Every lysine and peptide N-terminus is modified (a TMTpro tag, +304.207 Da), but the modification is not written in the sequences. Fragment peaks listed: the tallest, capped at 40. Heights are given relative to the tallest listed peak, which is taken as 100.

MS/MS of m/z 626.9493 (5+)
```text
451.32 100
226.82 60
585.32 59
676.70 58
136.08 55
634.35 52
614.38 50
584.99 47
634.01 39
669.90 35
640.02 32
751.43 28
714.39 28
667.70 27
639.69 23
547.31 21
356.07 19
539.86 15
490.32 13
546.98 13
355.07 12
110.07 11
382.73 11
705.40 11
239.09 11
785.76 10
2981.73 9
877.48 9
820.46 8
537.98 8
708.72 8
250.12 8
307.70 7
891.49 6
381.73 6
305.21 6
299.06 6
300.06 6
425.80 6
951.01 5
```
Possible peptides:
1) LKEVMEYHNFQLVNYYK (confident, 99%)
Formula: C128[13C]21H227N27[15N]6O37S
Cleavages seen: 13 of 16
Residues the ladder does not order: L1-K2, M5-E6, N14-Y15
Peaks accounted for:
451.32	y1
614.38	y2
307.70	y2^2+
891.49	y4
425.80	b2^2+
490.32	b3^2+
539.86	b4^2+
669.90	b6^2+
751.43	b7^2+
546.98	b8^3+
584.99	b9^3+
634.01	b10^3+
676.70	b11^3+
714.39	b12^3+
110.07	immonium H
136.08	immonium Y
305.21	cleaved tag
547.31	b8^3+ iso1
585.32	b9^3+ iso1
634.35	b10^3+ iso1

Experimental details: The digestion used trypsin. Acquisition was done on Orbitrap Fusion Lumos.